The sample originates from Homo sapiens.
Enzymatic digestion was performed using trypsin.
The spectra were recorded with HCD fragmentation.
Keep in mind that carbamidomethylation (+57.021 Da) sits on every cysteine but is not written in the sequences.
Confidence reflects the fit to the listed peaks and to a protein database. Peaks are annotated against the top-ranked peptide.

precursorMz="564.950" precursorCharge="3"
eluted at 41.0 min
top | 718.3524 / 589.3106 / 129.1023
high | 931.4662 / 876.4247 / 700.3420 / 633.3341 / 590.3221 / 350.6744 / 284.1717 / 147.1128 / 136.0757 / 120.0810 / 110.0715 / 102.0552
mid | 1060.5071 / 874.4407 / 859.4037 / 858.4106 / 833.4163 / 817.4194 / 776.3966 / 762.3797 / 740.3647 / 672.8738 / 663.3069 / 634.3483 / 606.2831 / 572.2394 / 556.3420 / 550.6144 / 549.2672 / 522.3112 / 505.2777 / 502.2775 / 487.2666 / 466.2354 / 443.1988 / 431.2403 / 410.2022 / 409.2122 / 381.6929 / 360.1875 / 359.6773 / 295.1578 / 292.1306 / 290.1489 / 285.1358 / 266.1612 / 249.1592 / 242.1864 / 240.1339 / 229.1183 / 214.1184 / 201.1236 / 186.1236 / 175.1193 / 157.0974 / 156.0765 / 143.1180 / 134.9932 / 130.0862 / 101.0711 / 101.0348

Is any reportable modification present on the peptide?
Yes, it is modified: carbamylation on the N-terminus.

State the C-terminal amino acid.
Residue: lysine (K).

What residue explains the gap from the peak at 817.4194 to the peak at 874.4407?
Taking the difference yields 57.0213, in agreement with glycine (G), residue mass 57.0215.

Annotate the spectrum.
y1 +K at 147.11, y2 +H at 284.17, y3 +F at 431.24, y4 +A at 502.28, y5 +S at 589.31, y5++ at 295.16, y6 +E at 718.35, y6++ at 359.68, y7 +V at 817.42, y7++ at 409.21, y8 +G at 874.44, y9 +G at 931.47, y9++ at 466.24, y10 +E at 1060.51, y13++ +KYQ at 740.36, b1 +[Carbamyl]-G at 101.03, b2 +L at 214.12, b4 +KY at 505.28, b5 +Q at 633.33, b6 +E at 762.38, b6++ at 381.69, b7++ +G at 410.20, b8 +G at 876.42, y1-H2O at 129.10, y1-NH3 at 130.09, y2-H2O at 266.16, y6-H2O at 700.34, y6-H2O++ at 350.67, b4-H2O at 487.27, b8-H2O at 858.41, a2 at 186.12, int(GV) at 157.10, int(VE-CO) at 201.12, int(VE) at 229.12, int(LK) at 242.19, int(FH) at 285.14, int(YQ) at 292.13, int(KYQE) at 549.27, imm Q at 101.07, imm E at 102.06, imm H at 110.07, imm F at 120.08, imm Y at 136.08

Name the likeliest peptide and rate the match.
[Carbamyl]-GLKYQEGGVESAFHK (confidence 99%)

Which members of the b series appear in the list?
b1, b2, b4, b5, b6, b7 and b8.

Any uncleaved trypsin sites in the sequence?
1, namely after K3.